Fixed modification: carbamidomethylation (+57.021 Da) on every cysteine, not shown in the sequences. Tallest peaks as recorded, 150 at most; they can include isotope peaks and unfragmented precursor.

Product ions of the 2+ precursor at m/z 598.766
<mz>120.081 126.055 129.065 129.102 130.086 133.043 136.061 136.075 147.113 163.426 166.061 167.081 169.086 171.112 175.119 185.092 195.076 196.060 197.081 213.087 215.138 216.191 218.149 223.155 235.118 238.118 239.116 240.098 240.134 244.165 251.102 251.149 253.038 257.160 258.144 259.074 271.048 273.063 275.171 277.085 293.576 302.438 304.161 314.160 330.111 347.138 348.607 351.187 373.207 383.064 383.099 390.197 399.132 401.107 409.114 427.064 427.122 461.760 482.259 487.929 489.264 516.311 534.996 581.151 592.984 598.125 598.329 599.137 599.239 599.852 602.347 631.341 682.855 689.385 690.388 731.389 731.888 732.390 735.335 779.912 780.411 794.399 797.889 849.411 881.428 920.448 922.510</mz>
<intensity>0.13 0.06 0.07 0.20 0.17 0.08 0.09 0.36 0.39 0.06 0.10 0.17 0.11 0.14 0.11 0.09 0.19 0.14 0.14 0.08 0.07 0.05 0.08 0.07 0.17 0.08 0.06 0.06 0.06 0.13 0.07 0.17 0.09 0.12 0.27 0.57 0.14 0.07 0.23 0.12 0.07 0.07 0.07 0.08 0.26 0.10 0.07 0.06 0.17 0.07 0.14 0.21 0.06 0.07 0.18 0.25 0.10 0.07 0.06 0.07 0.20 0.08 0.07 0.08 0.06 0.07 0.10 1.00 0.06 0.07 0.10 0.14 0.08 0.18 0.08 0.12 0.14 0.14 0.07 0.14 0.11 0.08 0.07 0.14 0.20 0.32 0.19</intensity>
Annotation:
147.113	y1 +K
275.171	y2 +Q
390.197	y3 +D
489.264	y4 +V
602.347	y5 +I
689.385	y6 +S
849.411	y7 +C
920.448	y8 +A
277.085	b2 +EM(+15.99)
129.102	y1-18
130.086	y1-17
257.160	y2-18
258.144	y2-17
213.087	b2-64
259.074	b2-18
330.111	b3-18
133.043	imm(C(cam))
690.388	y6 M+1
ID: EM(+15.99)ACSIVDQK (0.99)
Molecular formula: C47H81N13O19S2; Cleavages seen: 8 of 9; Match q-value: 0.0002

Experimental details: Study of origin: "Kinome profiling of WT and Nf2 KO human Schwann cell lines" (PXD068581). Sample origin: Homo sapiens. Sample conditions: strain: hTERT ipn02.3 2lambda Schwann cell line; material: cultured Schwann cells; genotype: NF2 knockout; clone: NF2 knockout clone 3; medium: DMEM with 10% fetal bovine serum; extract: multiplexed kinase inhibitor bead (MIB) enrichment. Enzymatic digestion was performed using trypsin. The mass spectrometer used was Q Exactive HF, with HCD as the fragmentation method.